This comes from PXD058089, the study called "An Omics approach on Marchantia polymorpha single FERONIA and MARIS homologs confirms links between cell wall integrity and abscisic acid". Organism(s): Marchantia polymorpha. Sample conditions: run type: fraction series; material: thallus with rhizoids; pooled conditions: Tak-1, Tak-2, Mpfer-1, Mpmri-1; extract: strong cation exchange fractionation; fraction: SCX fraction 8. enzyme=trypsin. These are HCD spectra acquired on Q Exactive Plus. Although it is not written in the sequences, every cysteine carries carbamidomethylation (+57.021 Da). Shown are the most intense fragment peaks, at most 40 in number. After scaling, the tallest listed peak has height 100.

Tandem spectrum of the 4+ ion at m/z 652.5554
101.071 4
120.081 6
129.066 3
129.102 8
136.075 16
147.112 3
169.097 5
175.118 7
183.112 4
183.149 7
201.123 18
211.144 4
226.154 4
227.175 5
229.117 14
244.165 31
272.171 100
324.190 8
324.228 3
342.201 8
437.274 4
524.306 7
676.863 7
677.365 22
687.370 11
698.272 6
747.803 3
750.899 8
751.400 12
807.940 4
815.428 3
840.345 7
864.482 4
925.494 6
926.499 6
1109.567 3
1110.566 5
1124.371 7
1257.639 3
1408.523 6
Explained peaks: 175.118: y1 +R | 272.171: y2 +P | 698.272: y11++ | 747.803: y12++ +V | 840.345: y15++ +GGA | 129.066: b2 +GA | 815.428: b8 | 101.071: a2 | 324.228: int(PIL) | 524.306: int(PILAE) | 687.370: int(PILAEY) | 136.075: imm Y
Assignment: GAPILAEYLGGAVNCDAYHM(ox)TDPR
Certainty: probable, 90%
Modified residues: oxidation on M20
Formula: C112H171N31O37S2
Theoretical neutral mass: 2606.1894 Da
Precursor error: +1.2 ppm
Matched intensity: 43%
Cleavages seen: 7 of 23
Source protein: 3-oxoacyl-[acyl-carrier-protein] synthase I, chloroplastic (AXG93_1200s1550, A0A176WKY2)
Residues: 318-341
Order not shown by the fragments: G1-A2, P3-Y8, G10-A12, N14-D22